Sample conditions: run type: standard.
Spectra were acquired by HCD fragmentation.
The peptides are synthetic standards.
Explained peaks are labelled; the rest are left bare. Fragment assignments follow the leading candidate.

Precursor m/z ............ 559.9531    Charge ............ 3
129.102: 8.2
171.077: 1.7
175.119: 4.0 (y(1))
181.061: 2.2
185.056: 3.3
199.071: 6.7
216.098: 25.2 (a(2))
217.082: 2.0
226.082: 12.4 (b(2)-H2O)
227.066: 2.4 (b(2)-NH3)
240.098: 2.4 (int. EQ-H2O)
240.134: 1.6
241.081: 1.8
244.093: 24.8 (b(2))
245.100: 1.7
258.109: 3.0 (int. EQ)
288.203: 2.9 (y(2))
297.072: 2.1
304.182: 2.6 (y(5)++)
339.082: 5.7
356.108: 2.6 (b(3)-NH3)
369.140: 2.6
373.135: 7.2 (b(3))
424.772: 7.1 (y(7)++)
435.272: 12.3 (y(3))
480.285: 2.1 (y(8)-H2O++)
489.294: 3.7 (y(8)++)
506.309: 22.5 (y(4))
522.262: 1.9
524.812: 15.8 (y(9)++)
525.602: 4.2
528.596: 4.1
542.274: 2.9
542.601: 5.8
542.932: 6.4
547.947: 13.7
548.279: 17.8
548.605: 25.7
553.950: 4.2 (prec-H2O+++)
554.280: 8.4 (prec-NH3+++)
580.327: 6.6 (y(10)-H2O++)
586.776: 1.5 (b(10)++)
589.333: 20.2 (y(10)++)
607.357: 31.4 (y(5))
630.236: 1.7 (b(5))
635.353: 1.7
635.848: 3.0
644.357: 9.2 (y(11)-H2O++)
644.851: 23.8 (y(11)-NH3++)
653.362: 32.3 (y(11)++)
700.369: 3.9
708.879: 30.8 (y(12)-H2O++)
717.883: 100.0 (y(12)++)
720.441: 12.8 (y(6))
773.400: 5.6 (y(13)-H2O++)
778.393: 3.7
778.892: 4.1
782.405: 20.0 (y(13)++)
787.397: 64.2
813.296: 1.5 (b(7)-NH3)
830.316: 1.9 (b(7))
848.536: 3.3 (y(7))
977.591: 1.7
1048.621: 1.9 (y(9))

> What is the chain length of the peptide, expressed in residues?
It contains 14 residues.

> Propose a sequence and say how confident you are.
NEEQEAEKLTAFIR (confident)

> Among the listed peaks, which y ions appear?
y1, y2, y3, y4, y5, y6, y7, y8, y9, y10, y11, y12 and y13.

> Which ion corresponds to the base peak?
m/z 717.883: y(12)++, the last 12 residues (EQEAEKLTAFIR), charge 2+.